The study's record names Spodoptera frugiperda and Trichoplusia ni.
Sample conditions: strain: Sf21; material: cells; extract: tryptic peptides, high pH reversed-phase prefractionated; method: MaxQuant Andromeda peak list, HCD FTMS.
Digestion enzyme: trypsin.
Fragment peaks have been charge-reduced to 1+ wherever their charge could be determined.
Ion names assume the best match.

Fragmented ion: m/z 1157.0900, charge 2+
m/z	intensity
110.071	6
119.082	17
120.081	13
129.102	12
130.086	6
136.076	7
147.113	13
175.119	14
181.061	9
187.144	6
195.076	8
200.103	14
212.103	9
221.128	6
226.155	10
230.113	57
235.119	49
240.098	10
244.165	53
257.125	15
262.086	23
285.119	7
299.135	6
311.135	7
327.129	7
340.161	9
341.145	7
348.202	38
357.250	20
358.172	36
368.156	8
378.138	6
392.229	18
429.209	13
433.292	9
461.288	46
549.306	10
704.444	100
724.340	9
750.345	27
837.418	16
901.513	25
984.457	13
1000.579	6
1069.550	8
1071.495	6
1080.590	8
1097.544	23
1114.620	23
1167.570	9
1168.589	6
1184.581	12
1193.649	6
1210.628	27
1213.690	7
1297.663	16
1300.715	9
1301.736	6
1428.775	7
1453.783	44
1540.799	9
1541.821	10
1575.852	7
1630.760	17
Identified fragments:
* 147.113 = y1 +K
* 244.165 = y2 +P
* 357.250 = y3 +I
* 704.444 = y6 +PHI
* 1080.590 = y9 +NFD
* 1453.783 = y12 +PYL
* 230.113 = b2 +TQ
* 358.172 = b3 +Q
* 429.209 = b4 +A
* 129.102 = y1-H2O
* 130.086 = y1-NH3
* 226.155 = y2-H2O
* 212.103 = b2-H2O
* 340.161 = b3-H2O
* 341.145 = b3-NH3
* 257.125 = int(QAG)
* 348.202 = int(PHI)
* 461.288 = int(PHII)
* 750.345 = int(PYLNFD)
* 110.071 = imm. H
* 120.081 = imm. F
* 136.076 = imm. Y
Candidate sequences: {"TQQAGSSLSPYLNFDPHIIPK": "good, 90%"}
Chemical formula: C105H161N27O32; Calculated mass: 2312.1801 Da; Bonds covered: 9 of 20; Protein: Mitochondrial import inner membrane translocase subunit Tim23 (LOC118277530, A0A2H1WWZ9); Species: Spodoptera frugiperda; Measured neutral mass: 2312.165 Da